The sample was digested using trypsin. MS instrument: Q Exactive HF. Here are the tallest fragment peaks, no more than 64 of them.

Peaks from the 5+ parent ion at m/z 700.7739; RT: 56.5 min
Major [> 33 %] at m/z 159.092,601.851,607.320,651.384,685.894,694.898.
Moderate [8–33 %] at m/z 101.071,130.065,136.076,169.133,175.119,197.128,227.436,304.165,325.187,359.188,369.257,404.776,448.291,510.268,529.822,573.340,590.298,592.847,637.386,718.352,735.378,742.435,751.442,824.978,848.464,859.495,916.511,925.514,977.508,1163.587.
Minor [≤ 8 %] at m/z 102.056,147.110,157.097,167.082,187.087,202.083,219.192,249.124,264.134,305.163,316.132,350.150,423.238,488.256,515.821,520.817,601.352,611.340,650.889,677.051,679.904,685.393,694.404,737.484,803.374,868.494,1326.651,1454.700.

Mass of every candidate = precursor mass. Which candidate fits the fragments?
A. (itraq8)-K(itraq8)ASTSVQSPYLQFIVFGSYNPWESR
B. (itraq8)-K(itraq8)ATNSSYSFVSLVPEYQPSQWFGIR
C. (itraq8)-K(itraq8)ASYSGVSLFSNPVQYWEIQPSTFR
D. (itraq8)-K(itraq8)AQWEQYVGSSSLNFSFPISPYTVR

C = (itraq8)-K(itraq8)ASYSGVSLFSNPVQYWEIQPSTFR. Number of matched b and y ions: 5 for A, 3 for B, 23 for C and 3 for D.

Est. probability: 99%
Fragment ions: 607.320 y5, 694.898 b8++, 685.894 b8-H2O++, 159.092 immonium W, 601.851 b6++, 651.384 b7++, 742.435 b9-H2O++, 751.442 b9++, 101.071 immonium Q, 735.378 y6, 325.187 internal PVQ, 925.514 b12++, 169.133 internal PV-CO, 136.076 immonium Y, 859.495 b11-H2O++, 848.464 y7, 197.128 internal PV, 977.508 y8, 175.119 y1, 573.340 b5++, 824.978 b10++, 592.847 b6-H2O++, 369.257 b1++, 448.291 b3++, 510.268 y4, 916.511 b12-H2O++, 304.165 y5++, 590.298 y5-NH3, 359.188 y6-H2O++, 529.822 b4++, 718.352 y6-NH3, 404.776 b2++, 1163.587 y9, 350.150 internal YW, 1454.700 y11, 868.494 b11++, 1326.651 y10, 305.163 y2-NH3, 202.083 internal SN, 249.124 internal TF, 803.374 internal PVQYWE, 157.097 internal GV, 102.056 immonium E, 520.817 b4-H2O++, 423.238 y3